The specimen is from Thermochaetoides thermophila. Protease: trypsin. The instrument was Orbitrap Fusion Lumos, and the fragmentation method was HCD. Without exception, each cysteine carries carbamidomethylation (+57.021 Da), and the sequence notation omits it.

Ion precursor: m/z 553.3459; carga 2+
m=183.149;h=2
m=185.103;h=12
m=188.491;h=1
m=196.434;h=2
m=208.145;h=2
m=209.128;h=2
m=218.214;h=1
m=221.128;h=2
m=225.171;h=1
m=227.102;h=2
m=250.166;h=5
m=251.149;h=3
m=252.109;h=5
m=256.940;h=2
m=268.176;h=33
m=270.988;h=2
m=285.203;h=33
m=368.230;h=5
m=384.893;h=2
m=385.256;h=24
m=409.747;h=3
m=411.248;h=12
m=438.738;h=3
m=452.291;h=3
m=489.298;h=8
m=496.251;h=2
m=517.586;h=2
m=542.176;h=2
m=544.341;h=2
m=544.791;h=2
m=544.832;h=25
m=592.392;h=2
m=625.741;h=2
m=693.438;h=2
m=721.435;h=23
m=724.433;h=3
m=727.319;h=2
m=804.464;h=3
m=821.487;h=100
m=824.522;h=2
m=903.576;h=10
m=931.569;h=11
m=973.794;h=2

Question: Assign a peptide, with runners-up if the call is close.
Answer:
#1 KRPPLEPIR | 0.99

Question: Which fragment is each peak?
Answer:
385.256: y3
724.433: y6
821.487: y7
411.248: y7^2
489.298: y8^2
285.203: b2
592.392: b5
721.435: b6
409.747: b7^2
931.569: b8
368.230: y3-NH3
804.464: y7-NH3
268.176: b2-NH3
693.438: a6
903.576: a8
544.341: p-H2O^2
544.832: p-NH3^2
227.102: internal-EP